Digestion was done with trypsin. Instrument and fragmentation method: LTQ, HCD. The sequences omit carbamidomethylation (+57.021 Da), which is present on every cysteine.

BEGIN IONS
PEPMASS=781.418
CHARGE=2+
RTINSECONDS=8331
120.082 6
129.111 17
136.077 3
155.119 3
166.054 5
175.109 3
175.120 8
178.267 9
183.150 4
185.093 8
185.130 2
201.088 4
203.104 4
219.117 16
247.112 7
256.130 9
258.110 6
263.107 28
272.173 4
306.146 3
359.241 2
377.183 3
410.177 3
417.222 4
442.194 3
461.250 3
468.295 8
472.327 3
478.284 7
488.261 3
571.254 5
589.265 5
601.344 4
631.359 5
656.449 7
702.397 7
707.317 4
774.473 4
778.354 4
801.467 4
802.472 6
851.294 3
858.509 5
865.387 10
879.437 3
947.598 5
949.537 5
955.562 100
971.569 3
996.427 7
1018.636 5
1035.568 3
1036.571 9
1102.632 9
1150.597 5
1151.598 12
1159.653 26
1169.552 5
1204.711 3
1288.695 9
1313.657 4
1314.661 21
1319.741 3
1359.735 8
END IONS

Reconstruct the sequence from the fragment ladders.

Converting the precursor at m/z 781.418 (2+) to neutral mass gives 1560.821 Da.

With water plus a proton (19.018) as the starting point, the y ladder from the C-terminus reads:
y1 175.120: +156.102 = R
y3 359.241: +184.121 = tentatively A + L/I, order unknown
y4 472.327: +113.086 = L/I
y6 656.449: +184.122 = tentatively A + L/I, order unknown
y8 858.509: +202.060 = tentatively A + M, or D + S, order unknown
y9 955.562: +97.053 = P
y10 1102.632: +147.070 = F
y11 1159.653: +57.021 = G
y12 1288.695: +129.042 = E
y13 1359.735: +71.040 = A
Last y -> MH+ (whole peptide): 202.09 = tentatively A + M, or T + T, order unknown

Partial sequence: [202.09 Da]AEGFP[202.060 Da][184.122 Da]L[184.121 Da]R. Mass does not tell L from I, so L stands for either.

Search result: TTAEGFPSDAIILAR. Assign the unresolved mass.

202.09: TT, 202.095 by calculation
202.060: SD, 202.059 by calculation
184.122: AI, 184.121 by calculation
184.121: LA, 184.121 by calculation
The whole peptide comes to 1560.815 Da, against 1560.821 measured.

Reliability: confident
Assignments: 120.08 (imm(F)), 175.11 (a(2)), 175.12 (y(1)), 185.09 (b(2)-H2O), 185.13 (int. AI), 201.09 (int. AE), 203.10 (b(2)), 256.13 (b(3)-H2O), 258.11 (int. AEG), 359.24 (y(3)), 442.19 (b(5)-H2O), 472.33 (y(4)), 478.28 (y(9)^2), 589.27 (b(6)-H2O), 656.45 (y(6)), 858.51 (y(8)), 955.56 (y(9)), 1102.63 (y(10)), 1159.65 (y(11)), 1288.70 (y(12)), 1359.74 (y(13))